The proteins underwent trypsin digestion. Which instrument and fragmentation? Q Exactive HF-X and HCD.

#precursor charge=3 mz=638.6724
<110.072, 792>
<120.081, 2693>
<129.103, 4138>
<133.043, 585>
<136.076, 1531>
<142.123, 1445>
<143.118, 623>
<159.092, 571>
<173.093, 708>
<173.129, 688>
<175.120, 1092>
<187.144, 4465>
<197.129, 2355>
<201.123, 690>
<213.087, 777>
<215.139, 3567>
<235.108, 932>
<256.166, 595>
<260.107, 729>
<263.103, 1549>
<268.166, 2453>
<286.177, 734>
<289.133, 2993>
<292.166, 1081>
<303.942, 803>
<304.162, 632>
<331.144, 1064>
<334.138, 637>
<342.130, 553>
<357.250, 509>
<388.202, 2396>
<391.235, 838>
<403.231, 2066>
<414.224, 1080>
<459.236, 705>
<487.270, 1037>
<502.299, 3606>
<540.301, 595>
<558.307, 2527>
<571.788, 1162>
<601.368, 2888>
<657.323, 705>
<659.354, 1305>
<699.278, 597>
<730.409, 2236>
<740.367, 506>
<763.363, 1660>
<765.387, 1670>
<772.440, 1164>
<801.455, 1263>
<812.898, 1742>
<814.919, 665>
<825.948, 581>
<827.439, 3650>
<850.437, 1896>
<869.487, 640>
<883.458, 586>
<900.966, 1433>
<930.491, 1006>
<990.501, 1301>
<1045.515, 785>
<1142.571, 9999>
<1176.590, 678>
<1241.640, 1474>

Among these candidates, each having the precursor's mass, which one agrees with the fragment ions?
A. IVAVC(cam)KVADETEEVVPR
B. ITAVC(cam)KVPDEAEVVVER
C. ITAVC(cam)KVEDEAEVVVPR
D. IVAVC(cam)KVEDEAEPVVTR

Final answer: B, ITAVC(cam)KVPDEAEVVVER. Compare the matched b and y ions: 2 for A, 21 for B, 11 for C and 3 for D.

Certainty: 99%
Matched peaks: 175.12 -> y1; 304.16 -> y2; 403.23 -> y3; 502.30 -> y4; 601.37 -> y5; 730.41 -> y6; 801.46 -> y7; 930.49 -> y8; 1045.52 -> y9; 1142.57 -> y10; 571.79 -> y10++; 1241.64 -> y11; 765.39 -> y13++; 814.92 -> y14++; 850.44 -> y15++; 900.97 -> y16++; 215.14 -> b2; 286.18 -> b3; 772.44 -> b7; 869.49 -> b8; 657.32 -> b12++; 197.13 -> b2-H2O; 268.17 -> b3-H2O; 187.14 -> a2; 173.09 -> int(TA); 213.09 -> int(PD); 260.11 -> int(VC(cam)); 289.13 -> int(C(cam)K); 331.14 -> int(AVC(cam)); 342.13 -> int(PDE); 388.20 -> int(VC(cam)K); 459.24 -> int(AVC(cam)K); 487.27 -> int(VC(cam)KV); 133.04 -> C(cam) immonium